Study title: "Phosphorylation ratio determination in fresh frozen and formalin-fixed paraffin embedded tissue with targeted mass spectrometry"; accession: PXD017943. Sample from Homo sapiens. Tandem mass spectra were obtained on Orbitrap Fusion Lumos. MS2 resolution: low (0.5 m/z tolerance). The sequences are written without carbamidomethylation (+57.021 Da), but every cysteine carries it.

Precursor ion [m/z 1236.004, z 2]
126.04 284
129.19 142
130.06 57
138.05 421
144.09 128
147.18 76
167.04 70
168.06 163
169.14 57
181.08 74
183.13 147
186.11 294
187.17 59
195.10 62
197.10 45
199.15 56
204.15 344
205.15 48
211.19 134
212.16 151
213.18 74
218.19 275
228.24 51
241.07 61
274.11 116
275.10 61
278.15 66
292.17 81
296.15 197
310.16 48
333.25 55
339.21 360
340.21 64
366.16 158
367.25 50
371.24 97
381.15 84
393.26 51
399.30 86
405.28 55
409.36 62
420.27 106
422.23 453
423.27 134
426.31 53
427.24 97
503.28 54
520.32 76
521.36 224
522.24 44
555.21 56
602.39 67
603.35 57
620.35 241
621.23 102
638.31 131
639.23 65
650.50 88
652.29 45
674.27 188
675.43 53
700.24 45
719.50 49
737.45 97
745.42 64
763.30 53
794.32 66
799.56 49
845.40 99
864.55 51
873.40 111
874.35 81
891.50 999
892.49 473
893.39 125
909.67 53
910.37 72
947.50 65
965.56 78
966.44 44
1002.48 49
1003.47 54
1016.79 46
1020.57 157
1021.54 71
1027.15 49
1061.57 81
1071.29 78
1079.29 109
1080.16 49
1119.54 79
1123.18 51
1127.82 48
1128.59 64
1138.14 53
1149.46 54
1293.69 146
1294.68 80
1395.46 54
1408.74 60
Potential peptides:
* ESPLQT(ph)PTEDGSEEPGSETSDAK - likely
* ESPLQTPT(ph)EDGSEEPGSETSDAK - unlikely
From protein: Microtubule-associated protein tau (MAPT, P10636)
Explained peaks for the leading candidate:
147.18: y1
218.19: y2
333.25: y3
420.27: y4
521.36: y5
650.50: y6
737.45: y7
794.32: y8
891.50: y9
1020.57: y10
1293.69: y13
1408.74: y14
427.24: b4
129.19: y1-18
503.28: y5-18
873.40: y9-18
1002.48: y10-18
1003.47: y10-17
199.15: b2-18
296.15: b3-18
409.36: b4-18
965.56: b9-98
399.30: a4
638.31: b6-98 or y13-18^2+
1079.29: y21-98^2+ or y20^2+
522.24: y5 iso1
874.35: y9-18 iso1
892.49: y9 iso1
966.44: b9-98 iso1
1021.54: y10 iso1
1294.68: y13 iso1